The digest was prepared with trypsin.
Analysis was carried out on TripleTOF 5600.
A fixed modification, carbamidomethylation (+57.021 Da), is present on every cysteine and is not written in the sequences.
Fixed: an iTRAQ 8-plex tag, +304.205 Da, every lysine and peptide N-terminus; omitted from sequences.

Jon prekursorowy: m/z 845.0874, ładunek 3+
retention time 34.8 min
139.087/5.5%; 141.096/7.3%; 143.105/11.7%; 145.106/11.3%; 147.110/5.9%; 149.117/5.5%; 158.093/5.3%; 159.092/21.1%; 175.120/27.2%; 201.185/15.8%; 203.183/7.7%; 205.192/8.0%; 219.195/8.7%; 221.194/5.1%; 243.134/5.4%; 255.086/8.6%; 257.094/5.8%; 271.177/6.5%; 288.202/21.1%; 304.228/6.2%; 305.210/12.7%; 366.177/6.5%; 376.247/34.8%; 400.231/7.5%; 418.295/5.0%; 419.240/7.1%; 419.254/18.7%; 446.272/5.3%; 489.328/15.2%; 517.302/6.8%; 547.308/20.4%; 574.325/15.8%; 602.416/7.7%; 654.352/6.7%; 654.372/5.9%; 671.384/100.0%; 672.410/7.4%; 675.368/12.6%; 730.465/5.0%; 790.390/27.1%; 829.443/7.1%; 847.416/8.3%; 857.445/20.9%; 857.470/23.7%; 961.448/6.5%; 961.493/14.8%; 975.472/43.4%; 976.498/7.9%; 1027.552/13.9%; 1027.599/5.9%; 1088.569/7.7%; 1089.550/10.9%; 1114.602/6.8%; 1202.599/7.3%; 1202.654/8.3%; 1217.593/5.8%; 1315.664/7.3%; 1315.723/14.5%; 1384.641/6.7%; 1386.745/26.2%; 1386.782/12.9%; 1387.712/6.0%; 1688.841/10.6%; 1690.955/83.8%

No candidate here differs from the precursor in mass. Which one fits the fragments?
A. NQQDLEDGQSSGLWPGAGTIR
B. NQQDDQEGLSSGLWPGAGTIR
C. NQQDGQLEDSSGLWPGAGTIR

C: NQQDGQLEDSSGLWPGAGTIR. Number of matched b and y ions: 13 for A, 13 for B and 17 for C.

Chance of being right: 0.99
Peak annotations: y7 at 671.38, b6 at 975.47, y1 at 175.12, b4 at 790.39, y8 at 857.47, Imm-W at 159.09, y2 at 288.20, b2 at 547.31, b1 at 419.25, y6 at 574.33, y10 at 1027.55, cleaved tag at 305.21, b3 at 675.37, b5 at 847.42, b7 at 1088.57, y5 at 517.30, y11 at 1114.60, y7-NH3 at 654.35, y2-NH3 at 271.18, b8 at 1217.59, internal-LE at 243.13, y1-NH3 at 158.09, y4 at 446.27